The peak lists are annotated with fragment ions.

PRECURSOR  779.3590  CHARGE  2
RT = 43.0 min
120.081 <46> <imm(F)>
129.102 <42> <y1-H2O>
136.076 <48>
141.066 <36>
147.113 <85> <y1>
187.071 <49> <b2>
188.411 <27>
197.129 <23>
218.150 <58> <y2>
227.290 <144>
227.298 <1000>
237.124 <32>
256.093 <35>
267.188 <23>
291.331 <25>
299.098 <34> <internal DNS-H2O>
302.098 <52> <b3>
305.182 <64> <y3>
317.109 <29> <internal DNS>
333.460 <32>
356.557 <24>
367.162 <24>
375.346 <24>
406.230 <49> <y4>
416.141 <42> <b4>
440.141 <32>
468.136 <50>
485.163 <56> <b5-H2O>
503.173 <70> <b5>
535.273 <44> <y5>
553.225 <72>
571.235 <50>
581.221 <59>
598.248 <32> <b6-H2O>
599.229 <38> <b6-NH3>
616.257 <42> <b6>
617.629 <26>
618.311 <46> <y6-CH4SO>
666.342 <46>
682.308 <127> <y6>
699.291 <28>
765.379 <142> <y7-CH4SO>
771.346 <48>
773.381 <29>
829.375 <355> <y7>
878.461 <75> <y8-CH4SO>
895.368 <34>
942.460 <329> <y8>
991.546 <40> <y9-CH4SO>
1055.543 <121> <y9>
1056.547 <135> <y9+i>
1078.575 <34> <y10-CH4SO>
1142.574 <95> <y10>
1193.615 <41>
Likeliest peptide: ADDNSLLFM[Oxidation]ETSAK
Confidence: 99%
Formula: C65H104N16O26S
Mass error: +0.4 ppm
Share of listed intensity explained: 54%
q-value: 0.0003
Stretches of unproven order: A1-D2

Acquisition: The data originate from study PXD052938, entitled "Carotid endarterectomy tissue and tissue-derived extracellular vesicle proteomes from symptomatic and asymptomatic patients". The specimen is from Homo sapiens. Peptides were produced with trypsin as the protease. Acquisition details: instrument Orbitrap Exploris 480, fragmentation HCD.